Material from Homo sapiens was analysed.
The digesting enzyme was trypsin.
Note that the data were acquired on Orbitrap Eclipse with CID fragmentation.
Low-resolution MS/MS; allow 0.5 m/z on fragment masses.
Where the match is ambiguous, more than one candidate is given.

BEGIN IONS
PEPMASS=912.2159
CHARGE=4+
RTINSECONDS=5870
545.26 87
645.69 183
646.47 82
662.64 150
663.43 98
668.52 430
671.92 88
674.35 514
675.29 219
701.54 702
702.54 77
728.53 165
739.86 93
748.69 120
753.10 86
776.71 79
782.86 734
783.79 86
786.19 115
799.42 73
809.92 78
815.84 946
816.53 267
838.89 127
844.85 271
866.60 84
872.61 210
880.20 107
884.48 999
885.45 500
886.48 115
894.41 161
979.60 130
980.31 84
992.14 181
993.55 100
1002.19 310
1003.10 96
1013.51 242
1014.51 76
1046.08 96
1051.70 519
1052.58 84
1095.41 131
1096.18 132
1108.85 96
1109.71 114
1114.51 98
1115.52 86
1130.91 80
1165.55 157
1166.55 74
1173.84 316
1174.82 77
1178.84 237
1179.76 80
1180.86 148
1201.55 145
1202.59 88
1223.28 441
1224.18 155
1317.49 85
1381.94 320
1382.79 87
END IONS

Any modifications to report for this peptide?
Yes, record a TMTpro tag on the N-terminus and a TMTpro tag on K13.

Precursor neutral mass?
3644.834 Da, the result of (m/z minus 1.00728) times 4.

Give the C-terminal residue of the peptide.
Arginine, R.

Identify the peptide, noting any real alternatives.
1. (+304.21)-TSNTDGIDSFLDK(+304.21)VDEVSTEPIPESWR, near certain

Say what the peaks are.
y_5 at 674.35 | y_5 isotope at 675.29 | y_7 at 884.48 | y_7 isotope at 885.45 | b_7 at 993.55 | b_13^2 at 1002.19 | y_8 at 1013.51 | y_8 isotope at 1014.51 | b_14^2 at 1051.70 | y_16^2 at 1096.18 | y_9 at 1114.51 | y_9 isotope at 1115.52 | b_16^2 at 1173.84 | y_10 at 1201.55 | y_10 isotope at 1202.59 | b_17^2 at 1223.28 | b_19^2 at 1317.49 | b_20^2 at 1381.94

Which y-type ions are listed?
y5, y7, y8, y9, y10 and y16.

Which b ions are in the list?
b7, b13, b14, b16, b17, b19 and b20.